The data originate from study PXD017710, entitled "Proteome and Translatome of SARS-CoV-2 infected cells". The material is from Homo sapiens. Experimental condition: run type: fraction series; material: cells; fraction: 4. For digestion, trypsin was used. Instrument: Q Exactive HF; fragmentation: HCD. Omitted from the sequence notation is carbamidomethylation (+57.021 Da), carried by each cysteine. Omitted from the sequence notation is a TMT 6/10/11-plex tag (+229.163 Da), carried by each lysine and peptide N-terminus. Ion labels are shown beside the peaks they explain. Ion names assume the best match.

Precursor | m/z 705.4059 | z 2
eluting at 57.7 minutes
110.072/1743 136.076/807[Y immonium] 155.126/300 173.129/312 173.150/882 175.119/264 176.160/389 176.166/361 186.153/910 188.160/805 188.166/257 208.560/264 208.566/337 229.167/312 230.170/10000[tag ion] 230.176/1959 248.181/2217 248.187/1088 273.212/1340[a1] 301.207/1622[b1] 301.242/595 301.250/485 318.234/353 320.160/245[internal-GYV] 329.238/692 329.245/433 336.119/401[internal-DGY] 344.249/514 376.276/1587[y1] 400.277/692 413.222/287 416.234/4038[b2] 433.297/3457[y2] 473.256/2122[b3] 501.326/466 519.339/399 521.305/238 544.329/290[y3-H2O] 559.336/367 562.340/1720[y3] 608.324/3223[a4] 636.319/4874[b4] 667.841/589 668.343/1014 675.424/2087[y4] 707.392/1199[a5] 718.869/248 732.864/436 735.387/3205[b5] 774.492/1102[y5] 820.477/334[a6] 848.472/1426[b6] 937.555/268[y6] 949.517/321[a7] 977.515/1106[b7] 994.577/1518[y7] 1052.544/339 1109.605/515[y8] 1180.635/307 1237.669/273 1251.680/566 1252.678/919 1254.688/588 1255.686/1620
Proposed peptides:
1) ADGYVLEGK [near certain]
Precursor error: +0.3 ppm
Intensity explained: 66%
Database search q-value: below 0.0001
From protein: Small ribosomal subunit protein eS8 (RPS8, P62241)
Position in protein: 185-193
Species: Homo sapiens
Stretches of unproven order: none